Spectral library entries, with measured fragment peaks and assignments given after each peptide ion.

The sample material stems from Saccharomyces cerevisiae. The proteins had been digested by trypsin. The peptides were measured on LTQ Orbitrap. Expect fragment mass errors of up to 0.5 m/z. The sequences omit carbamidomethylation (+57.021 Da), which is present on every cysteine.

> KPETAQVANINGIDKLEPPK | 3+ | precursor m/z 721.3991
226.2 6
244.2 6 y2
323.2 6
337.3 5
341.3 61 y3
342.2 7
356.3 11 y6(2+)
470.3 3
498.9 3 y9(2+)
526.8 4 b10(2+)
527.5 4
548.8 3
555.8 4 y10(2+)
583.6 4
612.7 14 y11(2+) or b12(2+)
649.3 5
655.6 6 b6
656.5 4
660.8 5
667.2 4
668.5 4
669.4 7
670.2 4
672.5 11
673.4 16
675.7 3
676.5 4
677.3 3
679.1 62 y19(3+)
684.5 3
685.4 13
686.3 6
687.8 3
689.7 4
690.5 8
691.4 13
693.5 5 y6-H2O
694.7 9
695.6 4
696.7 17
697.5 10
698.3 25
699.4 23
700.0 6
700.6 12
701.7 11
703.0 33
703.6 32
704.4 18
705.3 26 y13(2+)
706.3 26
706.9 16
707.7 20
708.8 35
710.0 75
711.3 33 y6
712.3 44
713.1 17
736.9 4
741.6 4
754.6 12 y14(2+) or b7
755.5 6
779.7 3
818.7 4 y15(2+)
825.6 8 b8
826.6 16 y7
827.6 5 y7 M+1
830.2 4
838.2 9 b16-H2O(2+)
839.1 3
847.4 17 b16(2+)
854.2 4 y16(2+)
886.6 4
894.4 9
896.5 4
898.1 4
902.2 5
902.9 56
903.8 20
904.9 27 y17(2+)
911.6 95 b17(2+)
912.3 100
922.5 3
939.6 14 y8 or b9
940.5 6
960.1 10 b18(2+) or y18-H2O(2+)
961.0 11
969.2 24 y18(2+)
969.9 22
996.7 10 y9
997.7 5 y9 M+1
1008.9 8
1017.6 45 y19(2+)
1018.4 59
1052.6 9 b10
1068.7 3
1110.7 19 y10
1111.8 9 y10 M+1
1451.8 8 b14
1452.9 5 b14 M+1
Posterior probability: 0.99